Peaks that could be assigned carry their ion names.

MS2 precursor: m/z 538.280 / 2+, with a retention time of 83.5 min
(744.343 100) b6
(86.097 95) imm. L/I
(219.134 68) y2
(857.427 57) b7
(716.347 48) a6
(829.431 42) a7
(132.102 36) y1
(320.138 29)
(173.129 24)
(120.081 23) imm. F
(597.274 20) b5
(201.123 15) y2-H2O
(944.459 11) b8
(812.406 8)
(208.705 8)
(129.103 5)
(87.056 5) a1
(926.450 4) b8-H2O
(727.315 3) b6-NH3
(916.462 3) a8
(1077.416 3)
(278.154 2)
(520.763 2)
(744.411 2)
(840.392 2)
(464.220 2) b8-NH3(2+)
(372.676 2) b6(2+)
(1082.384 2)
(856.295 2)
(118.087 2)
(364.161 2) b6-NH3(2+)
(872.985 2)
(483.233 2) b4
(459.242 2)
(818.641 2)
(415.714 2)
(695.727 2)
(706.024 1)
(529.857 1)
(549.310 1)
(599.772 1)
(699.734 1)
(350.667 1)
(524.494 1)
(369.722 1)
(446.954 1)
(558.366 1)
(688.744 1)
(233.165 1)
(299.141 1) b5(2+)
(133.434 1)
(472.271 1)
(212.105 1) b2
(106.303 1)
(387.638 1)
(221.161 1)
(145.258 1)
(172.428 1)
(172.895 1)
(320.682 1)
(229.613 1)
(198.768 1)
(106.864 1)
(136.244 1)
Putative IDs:
- NPRDNFLSL (confidence 99%)
Formula: C47H74N14O15
Theoretical neutral mass: 1074.5458 Da
From protein: CREB3 regulatory factor (CREBRF, Q8IUR6)
Residues: 54-62
Organism: Homo sapiens

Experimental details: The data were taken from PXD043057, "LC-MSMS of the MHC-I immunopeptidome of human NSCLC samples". Material from Homo sapiens was analysed. The sample: material: lung tumor tissue; clinical group: non-small cell lung carcinoma; extract: MHC class I immunoprecipitation (W6/32), eluted peptides. Protease digestion: not performed. Analysis was carried out on orbitrap.